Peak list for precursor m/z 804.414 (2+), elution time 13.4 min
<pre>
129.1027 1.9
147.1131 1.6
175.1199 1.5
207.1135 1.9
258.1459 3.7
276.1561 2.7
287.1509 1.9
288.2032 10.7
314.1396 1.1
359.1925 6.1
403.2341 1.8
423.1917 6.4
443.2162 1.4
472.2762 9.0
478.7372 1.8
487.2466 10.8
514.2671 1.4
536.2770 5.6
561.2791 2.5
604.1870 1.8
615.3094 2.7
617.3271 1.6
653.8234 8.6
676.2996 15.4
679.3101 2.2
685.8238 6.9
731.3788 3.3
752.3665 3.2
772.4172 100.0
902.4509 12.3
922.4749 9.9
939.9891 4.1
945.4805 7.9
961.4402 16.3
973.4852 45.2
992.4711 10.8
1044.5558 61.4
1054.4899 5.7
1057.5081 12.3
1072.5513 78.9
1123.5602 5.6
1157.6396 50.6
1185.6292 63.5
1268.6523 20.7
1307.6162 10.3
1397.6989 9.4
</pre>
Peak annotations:
* 147.1131 = y1 +K
* 276.1561 = y2 +E
* 423.1917 = y3 +M[+15.9949]
* 536.2770 = y4 +L
* 561.2791 = b4
* 731.3788 = b6 +VA
* 902.4509 = b8 +GN
* 973.4852 = b9 +A
* 487.2466 = b9^2+
* 1072.5513 = b10 +V
* 1185.6292 = b11 +L
* 129.1027 = y1-H2O
* 258.1459 = y2-H2O
* 359.1925 = y3-CH4SO
* 472.2762 = y4-CH4SO
* 617.3271 = y5-H2O
* 287.1509 = b2-NH3
* 443.2162 = b8-NH3^2+
* 478.7372 = b9-NH3^2+
* 1044.5558 = a10
* 1157.6396 = a11
* 772.4172 = precursor-CH4SO^2+
Best match: FRQEVAGNAVLM[+15.9949]EK
Confidence in the match: firm, 99%
Alternative assignments: none
Elemental formula: C69H114N20O22S
Theoretical neutral mass: 1606.8137 Da
Bond coverage: 8 of 13
Taxon: Toxoplasma gondii
Precursor neutral mass: 1606.813 Da

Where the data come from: Organisms in this study: Toxoplasma gondii RH and Toxoplasma gondii PRU. Recorded for this sample: genotype: HA-Flag-tagged MORC, ku80 knockout; material: parasite cell extract, affinity purified eluate gel band; treatment: anti-FLAG pull-down of MORC. Protein cleavage by trypsin.